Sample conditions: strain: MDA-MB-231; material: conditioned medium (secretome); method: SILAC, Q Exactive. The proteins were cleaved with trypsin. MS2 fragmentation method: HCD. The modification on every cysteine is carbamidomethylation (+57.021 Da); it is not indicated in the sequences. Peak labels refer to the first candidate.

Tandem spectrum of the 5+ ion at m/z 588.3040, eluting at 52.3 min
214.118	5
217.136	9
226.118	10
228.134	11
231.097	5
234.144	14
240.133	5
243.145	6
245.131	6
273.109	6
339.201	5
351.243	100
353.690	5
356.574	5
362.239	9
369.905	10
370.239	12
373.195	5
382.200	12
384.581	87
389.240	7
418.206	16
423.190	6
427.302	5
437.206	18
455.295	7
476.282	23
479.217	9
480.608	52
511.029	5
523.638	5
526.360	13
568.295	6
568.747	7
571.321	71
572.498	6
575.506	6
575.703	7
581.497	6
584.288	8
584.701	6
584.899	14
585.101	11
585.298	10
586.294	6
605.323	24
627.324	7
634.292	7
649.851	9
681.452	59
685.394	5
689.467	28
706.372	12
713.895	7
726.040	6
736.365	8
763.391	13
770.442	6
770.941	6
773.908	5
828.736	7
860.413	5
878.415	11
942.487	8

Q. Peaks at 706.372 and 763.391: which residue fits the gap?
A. The spacing comes out at 57.019. That corresponds to glycine (G), residue mass 57.021.

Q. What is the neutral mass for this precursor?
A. The m/z less the proton mass (1.00728), all multiplied by 5, is 2936.484 Da.

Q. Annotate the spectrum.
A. {"234.144": "y2 +SK", "362.239": "y3 +K", "476.282": "y4 +N", "605.323": "y5 +E", "706.372": "y6 +T", "353.690": "y6²⁺", "763.391": "y7 +G", "382.200": "y7²⁺", "878.415": "y8 +D", "634.292": "y11²⁺ +IEM[Oxidation]", "455.295": "b4", "942.487": "b8", "649.851": "b11²⁺ +KID", "713.895": "b12²⁺ +K", "770.442": "b13²⁺ +L", "373.195": "y7-H2O²⁺", "860.413": "y8-H2O", "568.747": "y10-H2O²⁺", "339.201": "b3-NH3", "427.302": "a4", "575.506": "precursor-CH4SO⁵⁺", "584.701": "precursor-H2O⁵⁺", "584.899": "precursor-NH3⁵⁺", "575.703": "precursor-CH4SO⁵⁺ isotope", "585.101": "precursor-NH3⁵⁺ isotope", "585.298": "precursor-NH3⁵⁺ 2nd isotope", "770.941": "b13²⁺ isotope"}

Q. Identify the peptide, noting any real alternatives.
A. KLNVTEQEKIDKLMIEM[Oxidation]DGTENKSK, high, 90% or KLNVTEQEKIDKLM[Oxidation]IEMDGTENKSK, very low, 5%
The doubt is over which residue is modified.

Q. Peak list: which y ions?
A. y2, y3, y4, y5, y6, y7, y8 and y11.

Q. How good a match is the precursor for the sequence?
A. Compared with the calculated m/z (588.3040), the error amounts to 0.0 ppm.